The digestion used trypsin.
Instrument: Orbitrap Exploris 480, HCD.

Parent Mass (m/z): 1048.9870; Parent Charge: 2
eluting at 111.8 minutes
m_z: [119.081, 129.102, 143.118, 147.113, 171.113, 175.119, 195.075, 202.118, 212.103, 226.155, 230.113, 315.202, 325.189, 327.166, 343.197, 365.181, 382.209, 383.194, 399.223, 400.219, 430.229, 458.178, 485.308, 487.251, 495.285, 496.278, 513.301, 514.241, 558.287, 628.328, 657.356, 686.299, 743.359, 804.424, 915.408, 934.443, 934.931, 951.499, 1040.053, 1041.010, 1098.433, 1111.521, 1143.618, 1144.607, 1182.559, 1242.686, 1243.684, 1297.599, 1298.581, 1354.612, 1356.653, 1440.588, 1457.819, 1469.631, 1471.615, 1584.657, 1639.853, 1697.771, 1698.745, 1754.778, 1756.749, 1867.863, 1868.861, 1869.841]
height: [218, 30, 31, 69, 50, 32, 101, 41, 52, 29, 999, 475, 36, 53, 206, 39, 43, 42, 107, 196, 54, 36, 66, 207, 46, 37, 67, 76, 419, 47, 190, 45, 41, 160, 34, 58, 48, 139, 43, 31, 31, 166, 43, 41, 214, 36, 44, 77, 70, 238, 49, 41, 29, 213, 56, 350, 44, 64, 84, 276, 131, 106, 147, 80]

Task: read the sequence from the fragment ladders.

Precursor (2+) at m/z 1048.9870: neutral mass 2095.959 Da.

With water plus a proton (19.018) as the starting point, the y ladder from the C-terminus reads:
y1 147.113: +128.095 = K
y3 315.202: +168.089 = a gap that fits A + P (order open)
y4 430.229: +115.027 = D
y5 487.251: +57.022 = G
y6 558.287: +71.036 = A
y7 657.356: +99.069 = V
y8 804.424: +147.068 = F
y9 951.499: +147.075 = F
y10 1111.521: +160.022 = C(+57.02)
y11 1182.559: +71.038 = A
y12 1297.599: +115.040 = D
y13 1354.612: +57.013 = G
y14 1469.631: +115.019 = D
y15 1584.657: +115.026 = D
y17 1754.778: +170.121 = a gap that fits A + V, or G + L/I (order open)
y18 1867.863: +113.085 = L/I
Gap from the last y ion to MH+: 229.10 = a gap that fits Q + T (order open)

b ions, from the N-terminus, starting at a proton (1.007):
b2 230.113: +229.106 = a gap that fits Q + T (order open)
b3 343.197: +113.084 = L/I
b4 400.219: +57.022 = G
b5 513.301: +113.082 = L/I
b6 628.328: +115.027 = D
b7 743.359: +115.031 = D
b9 915.408: +172.049 = a gap that fits D + G (order open)

Sequence with mass gaps: [229.106 Da]LGLDDGDAC(cam)FFVAGD[168.089 Da]K. Mass does not tell L from I, so L stands for either.

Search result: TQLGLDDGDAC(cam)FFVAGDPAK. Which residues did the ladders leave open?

The gap of 229.106 is TQ, calculated 229.106.
The gap of 168.089 is PA, calculated 168.090.
Total: 2095.952 Da calculated, 2095.959 Da from the precursor.

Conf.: very high
Ion assignments: 230.113: b(2), 315.202: y(3), 558.287: y(6), 1584.657: y(15), 1754.778: y(17), 1354.612: y(13), 1182.559: y(11), 1469.631: y(14), 487.251: y(5), 343.197: b(3), 400.219: b(4), 657.356: y(7), 1111.521: y(10), 804.424: y(8), 1868.861: y(18) isotope, 951.499: y(9), 399.223: LGLD internal, 1867.863: y(18), 1297.599: y(12), 147.113: y(1), 513.301: b(5), 485.308: a(5), 1697.771: y(16), 934.443: y(18)^2+, 430.229: y(4), 212.103: b(2)-H2O, 171.113: LG internal, 628.328: b(6), 495.285: b(5)-H2O, 382.209: b(4)-H2O, 383.194: b(4)-NH3, 1440.588: b(13), 743.359: b(7), 202.118: a(2), 496.278: b(5)-NH3, 325.189: b(3)-H2O, 915.408: b(9), 143.118: LG-CO internal, 129.102: y(1)-H2O